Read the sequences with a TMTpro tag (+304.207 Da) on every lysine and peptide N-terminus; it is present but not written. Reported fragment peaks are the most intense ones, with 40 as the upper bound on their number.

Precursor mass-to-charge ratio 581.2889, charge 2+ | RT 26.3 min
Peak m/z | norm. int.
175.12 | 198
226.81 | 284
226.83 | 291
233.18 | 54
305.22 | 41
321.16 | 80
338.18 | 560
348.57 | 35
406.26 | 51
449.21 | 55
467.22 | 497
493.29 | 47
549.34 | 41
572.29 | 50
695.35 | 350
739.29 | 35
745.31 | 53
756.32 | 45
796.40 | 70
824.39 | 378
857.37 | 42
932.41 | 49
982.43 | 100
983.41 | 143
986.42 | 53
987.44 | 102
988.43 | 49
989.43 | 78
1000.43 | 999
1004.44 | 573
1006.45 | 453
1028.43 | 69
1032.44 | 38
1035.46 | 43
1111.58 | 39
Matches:
- TSSDEYR - 0.99
PTMs: only the fixed ones
Explained intensity: 41%
Backbone bonds with an ion: 5 of 6
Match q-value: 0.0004
Protein: Transcription-repair-coupling factor (mfd, Q6MGN1)
Residues: 438-444
Precursor neutral mass: 1160.563 Da
Residues the ladder does not order: S3-D4
Fragment matches: 338.18: y_2, 467.22: y_3, 824.39: b_5, 695.35: b_4, 175.12: y_1, 321.16: y_2-NH3, 796.40: a_5, 449.21: y_3-H2O, 406.26: b_1, 572.29: precursor-H2O++, 493.29: b_2, 756.32: y_6, 305.22: tag ion, 739.29: y_6-NH3

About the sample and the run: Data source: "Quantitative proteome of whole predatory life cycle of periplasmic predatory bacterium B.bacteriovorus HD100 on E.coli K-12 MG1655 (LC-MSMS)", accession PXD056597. Organism: Bdellovibrio bacteriovorus HD100. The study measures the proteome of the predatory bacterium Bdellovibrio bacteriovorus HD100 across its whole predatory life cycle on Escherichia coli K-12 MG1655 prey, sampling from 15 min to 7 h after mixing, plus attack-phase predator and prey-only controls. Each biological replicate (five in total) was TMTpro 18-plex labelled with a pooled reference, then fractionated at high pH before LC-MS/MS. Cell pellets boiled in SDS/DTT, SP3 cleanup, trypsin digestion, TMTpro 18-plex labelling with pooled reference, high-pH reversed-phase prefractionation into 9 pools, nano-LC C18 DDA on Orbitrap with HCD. The sample: strain: HD100 and K-12 MG1655; material: cell pellet; genotype: wild type; medium: Ca/HEPES buffer. Digestion was done with trypsin. These spectra were measured on Orbitrap Fusion Lumos.